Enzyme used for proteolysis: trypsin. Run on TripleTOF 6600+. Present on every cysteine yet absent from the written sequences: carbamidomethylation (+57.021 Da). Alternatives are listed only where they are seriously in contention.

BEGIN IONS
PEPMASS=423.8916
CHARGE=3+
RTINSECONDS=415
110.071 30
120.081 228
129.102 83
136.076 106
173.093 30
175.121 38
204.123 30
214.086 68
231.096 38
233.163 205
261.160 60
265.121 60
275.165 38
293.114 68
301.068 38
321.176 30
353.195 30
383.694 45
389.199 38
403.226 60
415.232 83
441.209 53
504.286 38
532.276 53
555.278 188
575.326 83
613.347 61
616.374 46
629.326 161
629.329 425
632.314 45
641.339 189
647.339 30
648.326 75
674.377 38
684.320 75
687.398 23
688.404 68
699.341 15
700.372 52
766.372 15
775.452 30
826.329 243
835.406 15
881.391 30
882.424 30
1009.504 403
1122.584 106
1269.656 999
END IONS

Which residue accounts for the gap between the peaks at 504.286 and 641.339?
Gap of 137.053 observed, consistent with residue mass 137.059 for histidine (H).

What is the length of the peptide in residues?
A total of 10 residues.

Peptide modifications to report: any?
No.

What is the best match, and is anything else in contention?
FLKDHPEVER (confidence 0.99)

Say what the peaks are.
y1 +R (175.12), y3 +VE (403.23), y4 +E (532.28), y5 +P (629.33), y6 +H (766.37), y6++ (383.69), y7++ +D (441.21), y8 +K (1009.50), y9 +L (1122.58), b2 +FL (261.16), b4 +KD (504.29), b5 +H (641.34), b5++ (321.18), a2 (233.16), a5 (613.35), prec (1269.66), immonium H (110.07), immonium F (120.08)

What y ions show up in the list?
y1, y3, y4, y5, y6, y7, y8 and y9.

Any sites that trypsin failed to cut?
1, C-terminal to K3.

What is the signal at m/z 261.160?
m/z 261.160 is due to b2, that is, the first 2 residues (FL), charge 1+.